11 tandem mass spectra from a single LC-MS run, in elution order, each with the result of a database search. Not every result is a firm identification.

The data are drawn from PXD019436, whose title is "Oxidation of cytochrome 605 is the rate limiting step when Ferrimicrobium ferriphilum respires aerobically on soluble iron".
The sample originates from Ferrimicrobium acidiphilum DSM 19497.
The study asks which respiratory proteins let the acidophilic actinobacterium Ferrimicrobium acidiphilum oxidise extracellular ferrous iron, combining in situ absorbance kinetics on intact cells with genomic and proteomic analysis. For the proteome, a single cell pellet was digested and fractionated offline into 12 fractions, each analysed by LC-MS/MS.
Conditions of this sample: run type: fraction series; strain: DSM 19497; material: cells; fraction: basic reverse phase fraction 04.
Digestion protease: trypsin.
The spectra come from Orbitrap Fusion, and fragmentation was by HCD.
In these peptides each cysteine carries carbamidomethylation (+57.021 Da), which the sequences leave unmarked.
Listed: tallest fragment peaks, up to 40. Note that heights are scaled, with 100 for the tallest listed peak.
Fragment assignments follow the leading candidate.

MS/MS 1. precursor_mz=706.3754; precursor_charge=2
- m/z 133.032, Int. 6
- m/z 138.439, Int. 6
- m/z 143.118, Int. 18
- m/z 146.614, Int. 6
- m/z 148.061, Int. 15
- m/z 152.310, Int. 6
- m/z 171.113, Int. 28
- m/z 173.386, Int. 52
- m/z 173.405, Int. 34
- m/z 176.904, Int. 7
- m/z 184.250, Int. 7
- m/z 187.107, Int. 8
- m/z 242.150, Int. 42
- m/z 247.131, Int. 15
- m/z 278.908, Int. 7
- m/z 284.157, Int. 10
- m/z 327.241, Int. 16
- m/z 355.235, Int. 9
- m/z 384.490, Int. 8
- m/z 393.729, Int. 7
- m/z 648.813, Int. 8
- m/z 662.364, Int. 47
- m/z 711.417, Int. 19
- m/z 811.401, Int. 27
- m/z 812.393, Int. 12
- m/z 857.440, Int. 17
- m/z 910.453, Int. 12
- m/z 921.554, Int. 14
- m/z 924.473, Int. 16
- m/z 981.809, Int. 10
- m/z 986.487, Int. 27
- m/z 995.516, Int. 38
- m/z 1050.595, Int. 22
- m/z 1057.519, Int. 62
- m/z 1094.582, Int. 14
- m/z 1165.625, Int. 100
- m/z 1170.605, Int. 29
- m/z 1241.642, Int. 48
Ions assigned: 1165.625: b11; 1057.519: y9; 1241.642: y11; 242.150: b3; 1170.605: y10; 171.113: b2; 986.487: y8; 1050.595: b10; 711.417: b7; 143.118: a2; 857.440: y7; 327.241: a4; 247.131: y2; 148.061: y1; 921.554: b9; 355.235: b4
Top candidate: AVALAERPIEDVE 99%
Chemical formula: C61H102N16O22
Specificity: one end was not made by the enzyme

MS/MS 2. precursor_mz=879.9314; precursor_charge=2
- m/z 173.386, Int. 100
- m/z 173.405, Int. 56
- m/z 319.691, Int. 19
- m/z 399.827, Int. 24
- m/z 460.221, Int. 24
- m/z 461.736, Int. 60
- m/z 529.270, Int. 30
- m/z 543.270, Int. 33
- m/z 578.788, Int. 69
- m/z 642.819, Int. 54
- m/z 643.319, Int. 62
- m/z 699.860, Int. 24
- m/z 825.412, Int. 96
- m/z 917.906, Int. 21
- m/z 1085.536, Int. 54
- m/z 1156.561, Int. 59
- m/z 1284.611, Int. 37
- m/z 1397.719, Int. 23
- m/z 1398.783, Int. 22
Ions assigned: 825.412: b9; 578.788: b12²⁺; 643.319: b13²⁺ iso1; 461.736: b10²⁺; 1156.561: b12; 1085.536: b11; 642.819: b13²⁺; 1284.611: b13; 543.270: b11²⁺; 460.221: int(PYAQ); 1397.719: b14
Top candidate: AGGPVKGEEPYAQLIDD 90%
Chemical formula: C77H119N19O28
Specificity: one end was not made by the enzyme

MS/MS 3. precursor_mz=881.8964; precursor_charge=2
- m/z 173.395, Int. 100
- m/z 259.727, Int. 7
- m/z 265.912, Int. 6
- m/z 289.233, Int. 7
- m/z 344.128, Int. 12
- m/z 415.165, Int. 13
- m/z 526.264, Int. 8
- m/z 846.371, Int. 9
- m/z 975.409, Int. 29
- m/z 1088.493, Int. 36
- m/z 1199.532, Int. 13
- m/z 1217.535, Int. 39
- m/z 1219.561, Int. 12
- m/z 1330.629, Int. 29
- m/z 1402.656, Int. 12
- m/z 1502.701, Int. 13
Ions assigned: 1217.535: y9; 1088.493: y8; 975.409: y7; 1330.629: y10; 1199.532: y9-H2O; 1502.701: y12; 415.165: b4-H2O; 344.128: b3-H2O; 846.371: y6
Top candidate: EMTALEIQ(deam)ESYYER 90%
Chemical formula: C76H115N17O29S

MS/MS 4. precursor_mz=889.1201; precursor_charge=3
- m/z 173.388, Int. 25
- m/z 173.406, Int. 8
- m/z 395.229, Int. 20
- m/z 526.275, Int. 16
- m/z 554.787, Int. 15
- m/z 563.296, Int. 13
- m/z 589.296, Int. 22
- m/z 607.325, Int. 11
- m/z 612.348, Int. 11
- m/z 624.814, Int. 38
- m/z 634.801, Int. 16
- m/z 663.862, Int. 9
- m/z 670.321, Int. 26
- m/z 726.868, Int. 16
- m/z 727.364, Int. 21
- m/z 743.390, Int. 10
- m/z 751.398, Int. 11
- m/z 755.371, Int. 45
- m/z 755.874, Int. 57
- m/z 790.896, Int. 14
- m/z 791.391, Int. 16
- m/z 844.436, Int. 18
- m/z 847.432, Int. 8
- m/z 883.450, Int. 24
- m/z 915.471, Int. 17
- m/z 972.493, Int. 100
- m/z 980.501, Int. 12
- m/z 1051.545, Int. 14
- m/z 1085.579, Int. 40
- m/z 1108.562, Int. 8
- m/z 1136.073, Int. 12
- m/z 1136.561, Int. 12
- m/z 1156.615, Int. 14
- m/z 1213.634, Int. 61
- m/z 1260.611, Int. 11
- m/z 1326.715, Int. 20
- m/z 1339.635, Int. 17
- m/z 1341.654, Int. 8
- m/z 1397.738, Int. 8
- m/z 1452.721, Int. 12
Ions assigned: 972.493: y10; 1213.634: y13; 1085.579: y11; 883.450: parent-NH3³⁺; 395.229: b4; 1326.715: y14; 844.436: y8; 1339.635: b14; 915.471: y9; 1156.615: y12; 1051.545: b11; 980.501: b10; 1136.073: y24²⁺; 1452.721: b15; 607.325: y13²⁺; 612.348: y6; 751.398: b8; 743.390: y7; 663.862: y14²⁺; 1108.562: b12; 1397.738: y15
Top candidate: PPTVPTSATQAGCALGALGATMSGHLAK 99%
Chemical formula: C113H189N33O37S2
Specificity: one end was not made by the enzyme

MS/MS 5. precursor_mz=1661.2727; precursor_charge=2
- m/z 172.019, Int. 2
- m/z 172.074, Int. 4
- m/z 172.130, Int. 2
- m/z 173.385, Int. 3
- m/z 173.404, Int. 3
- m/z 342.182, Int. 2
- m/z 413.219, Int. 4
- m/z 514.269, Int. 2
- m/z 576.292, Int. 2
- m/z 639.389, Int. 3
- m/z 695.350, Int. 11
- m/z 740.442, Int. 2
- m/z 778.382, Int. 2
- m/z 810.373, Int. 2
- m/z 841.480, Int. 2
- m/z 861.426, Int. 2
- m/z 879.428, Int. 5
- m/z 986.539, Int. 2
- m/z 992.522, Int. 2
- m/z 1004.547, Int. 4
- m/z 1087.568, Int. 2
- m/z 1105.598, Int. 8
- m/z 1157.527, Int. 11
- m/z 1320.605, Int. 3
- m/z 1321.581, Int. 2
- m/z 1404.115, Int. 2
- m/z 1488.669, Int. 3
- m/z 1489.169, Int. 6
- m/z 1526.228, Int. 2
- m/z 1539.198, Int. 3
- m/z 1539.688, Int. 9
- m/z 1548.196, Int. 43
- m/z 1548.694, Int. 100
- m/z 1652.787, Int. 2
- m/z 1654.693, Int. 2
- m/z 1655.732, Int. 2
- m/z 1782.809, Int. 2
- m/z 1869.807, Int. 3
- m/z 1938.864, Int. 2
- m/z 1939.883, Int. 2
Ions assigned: 1548.694: y30²⁺ iso1; 1548.196: y30²⁺; 1157.527: y11; 695.350: y7; 1539.688: y30-NH3²⁺; 1105.598: b10; 1004.547: b9; 172.074: int(NG); 413.219: int(PPFA); 1539.198: y30-H2O²⁺; 1320.605: y12; 639.389: b6; 1869.807: y19; 810.373: y8; 514.269: int(PPFAT); 986.539: b9-H2O; 1652.787: parent-NH3²⁺; 740.442: b7; 342.182: int(PPF); 576.292: int(PNGHAV); 841.480: b8
Top candidate: LLPPFATTYTPSYSGAGGGYYPSYDPNGHAVT 90%
Chemical formula: C154H213N35O48
Specificity: one end was not made by the enzyme

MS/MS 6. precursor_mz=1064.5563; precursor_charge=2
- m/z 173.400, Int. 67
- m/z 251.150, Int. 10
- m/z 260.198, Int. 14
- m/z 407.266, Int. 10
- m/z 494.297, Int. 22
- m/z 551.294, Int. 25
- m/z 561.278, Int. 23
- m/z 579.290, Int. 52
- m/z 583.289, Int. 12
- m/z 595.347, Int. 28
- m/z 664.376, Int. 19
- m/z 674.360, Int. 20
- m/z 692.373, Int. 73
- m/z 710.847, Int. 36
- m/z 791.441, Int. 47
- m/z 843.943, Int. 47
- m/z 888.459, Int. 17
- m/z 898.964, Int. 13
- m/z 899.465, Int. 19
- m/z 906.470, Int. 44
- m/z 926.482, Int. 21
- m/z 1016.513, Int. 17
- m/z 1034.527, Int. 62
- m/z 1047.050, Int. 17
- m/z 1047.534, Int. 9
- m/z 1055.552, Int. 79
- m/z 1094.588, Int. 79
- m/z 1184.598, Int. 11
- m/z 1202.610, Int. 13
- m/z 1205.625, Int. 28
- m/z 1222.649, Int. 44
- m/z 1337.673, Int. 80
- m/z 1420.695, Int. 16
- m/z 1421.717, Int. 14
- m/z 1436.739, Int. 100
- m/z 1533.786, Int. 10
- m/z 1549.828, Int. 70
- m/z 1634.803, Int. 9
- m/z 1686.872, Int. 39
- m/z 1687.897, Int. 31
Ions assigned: -
Top candidate: no confident match

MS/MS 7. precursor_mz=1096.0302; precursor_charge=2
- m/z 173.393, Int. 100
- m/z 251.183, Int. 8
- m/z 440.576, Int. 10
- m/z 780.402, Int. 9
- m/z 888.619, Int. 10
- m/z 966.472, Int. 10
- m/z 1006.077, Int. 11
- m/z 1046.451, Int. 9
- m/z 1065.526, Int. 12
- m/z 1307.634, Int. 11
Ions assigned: 1065.526: y9; 1307.634: y11; 966.472: y8; 780.402: y6
Top candidate: GIGNEGAGEVIEVGEEVTEFR 60% or other 40%

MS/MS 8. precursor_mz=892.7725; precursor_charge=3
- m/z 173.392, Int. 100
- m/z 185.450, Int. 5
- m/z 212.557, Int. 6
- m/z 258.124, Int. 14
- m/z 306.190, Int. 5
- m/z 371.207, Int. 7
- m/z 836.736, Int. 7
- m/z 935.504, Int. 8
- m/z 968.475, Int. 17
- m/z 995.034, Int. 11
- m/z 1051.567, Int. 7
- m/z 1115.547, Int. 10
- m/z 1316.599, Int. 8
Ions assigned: 968.475: y10; 258.124: b2; 1115.547: y11; 1316.599: y13; 371.207: b3
Top candidate: AWIADGSYPLLATSNFGASFDVASSK via the M+1 peak 60% or other 40%

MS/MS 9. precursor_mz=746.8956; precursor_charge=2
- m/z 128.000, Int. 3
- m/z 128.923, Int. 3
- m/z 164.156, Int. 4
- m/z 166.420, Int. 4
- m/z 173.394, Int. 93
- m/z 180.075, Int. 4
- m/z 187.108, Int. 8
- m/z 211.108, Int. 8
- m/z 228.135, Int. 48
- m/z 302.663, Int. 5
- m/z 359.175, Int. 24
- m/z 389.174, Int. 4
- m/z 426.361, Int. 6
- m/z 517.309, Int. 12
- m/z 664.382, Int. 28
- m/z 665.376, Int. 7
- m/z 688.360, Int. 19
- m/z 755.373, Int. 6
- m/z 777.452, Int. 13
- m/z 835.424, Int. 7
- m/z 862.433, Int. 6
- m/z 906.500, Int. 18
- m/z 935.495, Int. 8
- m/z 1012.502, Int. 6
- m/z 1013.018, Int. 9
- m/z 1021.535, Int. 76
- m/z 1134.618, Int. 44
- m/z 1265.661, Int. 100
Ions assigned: 1265.661: y11; 1021.535: y9; 228.135: b2; 1134.618: y10; 664.382: y6; 359.175: b3; 688.360: y12-H2O²⁺; 906.500: y8; 777.452: y7; 517.309: y5; 211.108: b2-NH3
Top candidate: VQMIDQ(deam)LFSAIAR 99%
Chemical formula: C66H109N17O20S

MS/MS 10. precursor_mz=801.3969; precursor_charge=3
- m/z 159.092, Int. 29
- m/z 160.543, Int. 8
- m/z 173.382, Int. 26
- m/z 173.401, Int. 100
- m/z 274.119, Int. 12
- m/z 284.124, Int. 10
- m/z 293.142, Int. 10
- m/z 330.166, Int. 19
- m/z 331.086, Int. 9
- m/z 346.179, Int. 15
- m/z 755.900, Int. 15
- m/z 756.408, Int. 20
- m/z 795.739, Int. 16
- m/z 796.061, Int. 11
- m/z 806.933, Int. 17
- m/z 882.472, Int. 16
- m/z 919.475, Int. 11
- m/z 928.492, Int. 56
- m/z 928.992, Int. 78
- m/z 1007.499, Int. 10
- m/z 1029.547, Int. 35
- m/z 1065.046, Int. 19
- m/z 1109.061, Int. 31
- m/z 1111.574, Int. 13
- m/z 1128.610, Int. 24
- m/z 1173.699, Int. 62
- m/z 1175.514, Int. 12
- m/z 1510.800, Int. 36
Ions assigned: 928.992: y16²⁺ iso1; 928.492: y16²⁺; 1510.800: y13; 1029.547: y8; 159.092: imm(W); 1128.610: y9; 756.408: y13²⁺ iso1; 1065.046: y19²⁺; 882.472: y7; 755.900: y13²⁺; 346.179: int(TPF); 1111.574: y9-NH3; 1175.514: b11; 274.119: b2; 919.475: y16-H2O²⁺; 284.124: int(PAD)
Top candidate: WSN(deam)GTPFTPADVVFTFDMLKK 90%
Chemical formula: C113H164N24O32S

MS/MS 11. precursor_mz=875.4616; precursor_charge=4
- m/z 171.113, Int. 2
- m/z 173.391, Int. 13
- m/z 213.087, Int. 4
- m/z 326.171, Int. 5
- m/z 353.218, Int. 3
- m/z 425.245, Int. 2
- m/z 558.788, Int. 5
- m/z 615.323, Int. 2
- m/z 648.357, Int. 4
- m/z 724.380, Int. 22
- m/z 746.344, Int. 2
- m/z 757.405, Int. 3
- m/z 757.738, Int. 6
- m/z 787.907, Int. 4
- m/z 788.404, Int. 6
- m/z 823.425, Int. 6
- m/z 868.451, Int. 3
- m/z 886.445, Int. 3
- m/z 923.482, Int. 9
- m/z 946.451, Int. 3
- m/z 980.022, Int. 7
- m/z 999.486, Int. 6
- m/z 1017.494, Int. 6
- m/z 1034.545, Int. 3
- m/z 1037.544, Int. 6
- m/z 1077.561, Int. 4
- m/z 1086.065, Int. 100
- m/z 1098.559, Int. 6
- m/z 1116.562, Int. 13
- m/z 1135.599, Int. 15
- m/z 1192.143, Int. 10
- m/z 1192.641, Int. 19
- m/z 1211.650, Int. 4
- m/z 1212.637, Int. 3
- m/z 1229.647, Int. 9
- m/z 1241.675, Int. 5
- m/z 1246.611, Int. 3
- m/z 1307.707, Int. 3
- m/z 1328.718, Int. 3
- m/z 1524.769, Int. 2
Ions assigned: 1086.065: y20²⁺; 724.380: y20³⁺; 1192.641: y22²⁺ iso1; 1135.599: y21²⁺; 1116.562: b11; 1192.143: y22²⁺; 1229.647: b12; 923.482: y17²⁺; 980.022: y18²⁺; 1017.494: b10; 823.425: y15²⁺; 999.486: b10-H2O; 1098.559: b11-H2O; 757.738: y21³⁺ iso1; 788.404: y14²⁺ iso1; 1037.544: y19²⁺; 326.171: int(PDL); 1241.675: y23²⁺; 787.907: y14²⁺; 1211.650: b12-H2O; 1077.561: y20-NH3²⁺; 648.357: y5; 213.087: int(PD); 1034.545: y9; 868.451: b9-H2O; 757.405: y21³⁺; 1328.718: b13; 353.218: b4-H2O; 886.445: b9; 1246.611: y11; 171.113: b2
Top candidate: GLSIADEVTMVIVPDLVTAATRPDGTIDLAMWK 90%
Chemical formula: C155H256N38O49S2
Specificity: one end was not made by the enzyme